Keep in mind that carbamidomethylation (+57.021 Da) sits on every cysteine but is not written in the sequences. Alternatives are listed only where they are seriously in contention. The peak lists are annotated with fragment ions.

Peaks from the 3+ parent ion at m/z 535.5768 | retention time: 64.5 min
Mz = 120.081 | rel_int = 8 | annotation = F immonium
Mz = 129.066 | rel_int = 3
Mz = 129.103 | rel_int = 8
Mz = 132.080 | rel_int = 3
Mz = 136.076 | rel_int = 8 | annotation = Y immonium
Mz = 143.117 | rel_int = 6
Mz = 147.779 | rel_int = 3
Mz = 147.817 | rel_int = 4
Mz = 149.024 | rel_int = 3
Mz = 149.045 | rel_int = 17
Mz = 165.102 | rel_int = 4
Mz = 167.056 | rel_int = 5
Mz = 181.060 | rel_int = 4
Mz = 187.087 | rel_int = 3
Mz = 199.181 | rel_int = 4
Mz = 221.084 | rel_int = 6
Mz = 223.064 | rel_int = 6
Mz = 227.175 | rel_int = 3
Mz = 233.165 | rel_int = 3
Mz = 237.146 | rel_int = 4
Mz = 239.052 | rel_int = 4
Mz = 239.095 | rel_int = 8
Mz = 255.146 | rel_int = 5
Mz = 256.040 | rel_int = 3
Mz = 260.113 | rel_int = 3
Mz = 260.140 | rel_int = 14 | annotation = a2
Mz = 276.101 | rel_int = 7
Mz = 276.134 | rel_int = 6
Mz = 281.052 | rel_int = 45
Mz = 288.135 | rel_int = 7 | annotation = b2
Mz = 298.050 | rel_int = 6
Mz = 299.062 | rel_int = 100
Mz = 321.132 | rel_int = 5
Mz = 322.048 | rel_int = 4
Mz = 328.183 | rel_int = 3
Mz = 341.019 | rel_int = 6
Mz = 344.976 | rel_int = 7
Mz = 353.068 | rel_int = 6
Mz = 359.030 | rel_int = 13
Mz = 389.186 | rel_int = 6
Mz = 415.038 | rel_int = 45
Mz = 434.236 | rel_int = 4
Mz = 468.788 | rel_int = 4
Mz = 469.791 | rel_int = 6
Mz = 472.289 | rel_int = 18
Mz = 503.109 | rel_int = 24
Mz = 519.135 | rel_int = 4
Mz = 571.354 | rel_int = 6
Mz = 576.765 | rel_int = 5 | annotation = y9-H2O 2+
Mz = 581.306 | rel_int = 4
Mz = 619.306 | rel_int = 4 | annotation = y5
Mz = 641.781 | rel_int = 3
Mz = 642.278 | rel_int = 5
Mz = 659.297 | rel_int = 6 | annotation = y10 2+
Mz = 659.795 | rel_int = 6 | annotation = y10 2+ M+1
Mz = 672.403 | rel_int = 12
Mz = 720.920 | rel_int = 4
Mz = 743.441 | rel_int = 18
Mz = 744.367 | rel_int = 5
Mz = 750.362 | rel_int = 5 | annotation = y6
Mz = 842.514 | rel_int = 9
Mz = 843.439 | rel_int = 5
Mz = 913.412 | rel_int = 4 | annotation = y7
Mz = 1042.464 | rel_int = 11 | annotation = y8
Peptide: TWFQEYMNSKDR
Match probability: 90%
PTMs: none
Chemical formula: C71H101N19O22S
Theoretical neutral mass: 1603.7089 Da
Bonds covered: 5 of 11
Taxon: Homo sapiens
Order taken from the database: T1-W2, F3-Q4, N8-R12

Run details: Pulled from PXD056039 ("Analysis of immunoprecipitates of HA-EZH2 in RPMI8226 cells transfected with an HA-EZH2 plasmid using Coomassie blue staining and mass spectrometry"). The sample originates from Homo sapiens. Sample details: strain: RPMI8226; material: myeloma cell line immunoprecipitate; genotype: transfected with HA-EZH2 plasmid; treatment: anti-HA immunoprecipitation (bait HA-EZH2); extract: anti-HA immunoprecipitate, SDS-PAGE gel band, trypsin digest. Digestion of the proteins employed trypsin. Fragmentation by HCD; spectra measured on LTQ Orbitrap.